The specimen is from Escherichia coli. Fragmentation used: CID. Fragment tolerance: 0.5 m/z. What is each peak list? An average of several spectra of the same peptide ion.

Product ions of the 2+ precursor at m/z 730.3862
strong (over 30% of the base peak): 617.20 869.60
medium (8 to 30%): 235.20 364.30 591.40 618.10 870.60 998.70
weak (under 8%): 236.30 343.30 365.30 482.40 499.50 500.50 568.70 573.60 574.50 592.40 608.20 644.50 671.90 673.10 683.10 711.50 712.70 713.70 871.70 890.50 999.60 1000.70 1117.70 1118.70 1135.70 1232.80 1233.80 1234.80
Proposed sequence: VQPHEPGATTVPAR (confidence 99%)
Modifications: none; Calculated mass: 1458.7579 Da; Share of listed intensity explained: 76%; Cleavages seen: 6 of 13; Source protein: Beta sliding clamp (dnaN, P0A988); Protein positions: 60-73; Taxon: Escherichia coli
Peak identities: 343.30 is y3, 364.30 is b7-18(2+), 568.70 is y11(2+), 591.40 is b5, 592.40 is b5 M+1, 617.20 is y12(2+), 644.50 is y6, 869.60 is y9, 870.60 is y9 M+1, 998.70 is y10, 999.60 is y10 M+1, 1232.80 is y12, 1233.80 is y12 M+1